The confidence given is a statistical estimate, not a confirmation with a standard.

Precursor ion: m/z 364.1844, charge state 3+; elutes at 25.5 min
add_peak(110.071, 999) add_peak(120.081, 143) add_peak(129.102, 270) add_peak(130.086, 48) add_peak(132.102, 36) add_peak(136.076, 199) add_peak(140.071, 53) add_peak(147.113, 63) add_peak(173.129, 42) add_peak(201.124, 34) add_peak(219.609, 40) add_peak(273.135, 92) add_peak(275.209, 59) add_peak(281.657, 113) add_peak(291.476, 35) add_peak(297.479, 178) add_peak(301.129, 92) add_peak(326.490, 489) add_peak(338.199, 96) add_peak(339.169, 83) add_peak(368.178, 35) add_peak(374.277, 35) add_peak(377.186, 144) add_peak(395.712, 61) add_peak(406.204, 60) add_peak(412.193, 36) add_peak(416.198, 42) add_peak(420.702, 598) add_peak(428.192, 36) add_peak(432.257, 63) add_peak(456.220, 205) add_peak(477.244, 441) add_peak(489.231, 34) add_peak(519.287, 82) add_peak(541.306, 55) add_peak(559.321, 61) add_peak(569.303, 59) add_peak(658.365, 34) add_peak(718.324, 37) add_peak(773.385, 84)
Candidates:
1) HYDRSGRSL - very strong
Mods: none
Theoretical neutral mass: 1089.5316 Da
Error: -0.2 ppm
Backbone bonds with an ion: 6 of 8
Protein's organism: Homo sapiens
Measured neutral mass: 1089.531 Da
Assigned peaks:
add_peak(110.071, 999) [imm H] add_peak(120.081, 143) [?] add_peak(129.102, 270) [?] add_peak(130.086, 48) [?] add_peak(132.102, 36) [y1] add_peak(136.076, 199) [imm Y] add_peak(140.071, 53) [?] add_peak(147.113, 63) [?] add_peak(173.129, 42) [?] add_peak(201.124, 34) [y2-H2O] add_peak(219.609, 40) [?] add_peak(273.135, 92) [a2] add_peak(275.209, 59) [?] add_peak(281.657, 113) [?] add_peak(291.476, 35) [?] add_peak(297.479, 178) [?] add_peak(301.129, 92) [b2] add_peak(326.490, 489) [?] add_peak(338.199, 96) [y6^2] add_peak(339.169, 83) [?] add_peak(368.178, 35) [?] add_peak(374.277, 35) [?] add_peak(377.186, 144) [?] add_peak(395.712, 61) [y7^2] add_peak(406.204, 60) [?] add_peak(412.193, 36) [?] add_peak(416.198, 42) [?] add_peak(420.702, 598) [?] add_peak(428.192, 36) [b7-NH3^2] add_peak(432.257, 63) [y4] add_peak(456.220, 205) [?] add_peak(477.244, 441) [y8^2] add_peak(489.231, 34) [?] add_peak(519.287, 82) [y5] add_peak(541.306, 55) [?] add_peak(559.321, 61) [?] add_peak(569.303, 59) [?] add_peak(658.365, 34) [y6-NH3] add_peak(718.324, 37) [?] add_peak(773.385, 84) [y7-NH3]

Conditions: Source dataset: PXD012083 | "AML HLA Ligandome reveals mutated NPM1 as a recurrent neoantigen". The sample comes from Homo sapiens. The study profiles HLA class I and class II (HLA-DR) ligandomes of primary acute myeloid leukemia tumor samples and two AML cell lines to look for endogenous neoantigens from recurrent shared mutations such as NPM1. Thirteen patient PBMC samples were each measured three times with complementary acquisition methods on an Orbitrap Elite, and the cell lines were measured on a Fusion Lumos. No protease step here; the peptides were measured undigested. Note that fragmentation was by HCD.